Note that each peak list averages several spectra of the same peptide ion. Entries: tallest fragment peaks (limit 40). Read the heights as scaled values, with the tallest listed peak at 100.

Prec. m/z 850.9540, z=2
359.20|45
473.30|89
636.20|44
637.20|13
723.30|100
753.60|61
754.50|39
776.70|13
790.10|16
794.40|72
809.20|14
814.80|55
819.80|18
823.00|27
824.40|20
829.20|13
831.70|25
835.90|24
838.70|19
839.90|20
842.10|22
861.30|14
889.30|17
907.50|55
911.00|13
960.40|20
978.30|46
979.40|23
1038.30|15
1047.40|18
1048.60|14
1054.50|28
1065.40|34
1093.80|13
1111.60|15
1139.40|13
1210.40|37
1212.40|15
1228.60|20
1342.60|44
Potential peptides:
- YLLVSAFLASYNPSR [0.99]
Modifications: none
Molecular formula: C80H121N19O22
Share of listed intensity explained: 60%
Ions assigned:
359.20|45 <y3>
473.30|89 <y4>
636.20|44 <y5>
637.20|13 <y5 13C>
723.30|100 <y6>
753.60|61 <none>
754.50|39 <none>
776.70|13 <none>
790.10|16 <none>
794.40|72 <y7 or b7>
809.20|14 <none>
814.80|55 <none>
819.80|18 <none>
823.00|27 <none>
824.40|20 <none>
829.20|13 <none>
831.70|25 <none>
835.90|24 <none>
838.70|19 <none>
839.90|20 <none>
842.10|22 <parent-H2O++>
861.30|14 <none>
889.30|17 <b8-H2O or y8-H2O>
907.50|55 <y8 or b8>
911.00|13 <none>
960.40|20 <b9-H2O>
978.30|46 <b9>
979.40|23 <b9 13C>
1038.30|15 <none>
1047.40|18 <b10-H2O>
1048.60|14 <b10-H2O 13C>
1054.50|28 <y9>
1065.40|34 <b10>
1093.80|13 <none>
1111.60|15 <none>
1139.40|13 <none>
1210.40|37 <none>
1212.40|15 <y11>
1228.60|20 <b11>
1342.60|44 <b12>

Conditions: The sample derives from Schizosaccharomyces pombe. How were the ions fragmented? By CID. Expect fragment mass errors of up to 0.5 m/z.